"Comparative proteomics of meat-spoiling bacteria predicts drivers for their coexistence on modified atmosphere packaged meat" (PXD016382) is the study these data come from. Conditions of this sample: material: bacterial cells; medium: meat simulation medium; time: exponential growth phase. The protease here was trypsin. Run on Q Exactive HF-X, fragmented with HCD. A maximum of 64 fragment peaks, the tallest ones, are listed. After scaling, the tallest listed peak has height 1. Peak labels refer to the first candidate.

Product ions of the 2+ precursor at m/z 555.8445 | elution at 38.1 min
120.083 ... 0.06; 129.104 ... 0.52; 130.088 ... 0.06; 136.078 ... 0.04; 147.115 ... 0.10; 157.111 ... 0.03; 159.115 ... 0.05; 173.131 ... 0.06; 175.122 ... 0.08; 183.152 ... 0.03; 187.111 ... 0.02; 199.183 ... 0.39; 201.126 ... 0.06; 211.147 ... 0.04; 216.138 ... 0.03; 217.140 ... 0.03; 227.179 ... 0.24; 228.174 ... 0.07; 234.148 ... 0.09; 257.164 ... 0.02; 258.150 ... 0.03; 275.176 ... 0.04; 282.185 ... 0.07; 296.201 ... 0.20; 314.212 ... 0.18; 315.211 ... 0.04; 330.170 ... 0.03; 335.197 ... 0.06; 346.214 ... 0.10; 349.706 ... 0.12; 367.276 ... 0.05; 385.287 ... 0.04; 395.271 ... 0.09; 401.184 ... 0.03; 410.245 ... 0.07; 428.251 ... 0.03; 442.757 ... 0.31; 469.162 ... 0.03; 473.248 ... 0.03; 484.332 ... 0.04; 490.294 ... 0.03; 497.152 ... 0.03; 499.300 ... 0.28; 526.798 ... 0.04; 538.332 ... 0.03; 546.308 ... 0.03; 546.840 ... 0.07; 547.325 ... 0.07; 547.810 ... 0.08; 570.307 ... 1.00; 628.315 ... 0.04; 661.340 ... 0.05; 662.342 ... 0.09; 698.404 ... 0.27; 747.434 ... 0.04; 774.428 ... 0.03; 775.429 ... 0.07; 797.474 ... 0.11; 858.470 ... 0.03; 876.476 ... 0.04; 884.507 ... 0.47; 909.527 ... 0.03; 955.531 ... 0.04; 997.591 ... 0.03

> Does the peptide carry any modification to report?
No, nothing to report.

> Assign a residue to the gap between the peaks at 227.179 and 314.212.
A difference of 87.033 is observed; it matches serine (S), residue mass 87.032.

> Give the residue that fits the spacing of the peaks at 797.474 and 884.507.
The residue matching the gap of 87.033 is serine (S), residue mass 87.032.

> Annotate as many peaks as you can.
y1 175.122, y6 570.307, y7 698.404, y7²⁺ 349.706, y8 797.474, y9 884.507, y9²⁺ 442.757, y10 997.591, y10²⁺ 499.300, b2 227.179, b3 314.212, y1-H2O 157.111, y10-H2O²⁺ 490.294, b3-H2O 296.201, b4-H2O 395.271, a2 199.183, precursor-H2O²⁺ 546.840, precursor-NH3²⁺ 547.325, int. SV-CO 159.115, int. LS-CO 173.131, int. SV 187.111, int. LS 201.126, int. VK 228.174

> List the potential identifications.
ILSVKPGSGPR [0.99]

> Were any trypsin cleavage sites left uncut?
No site was missed.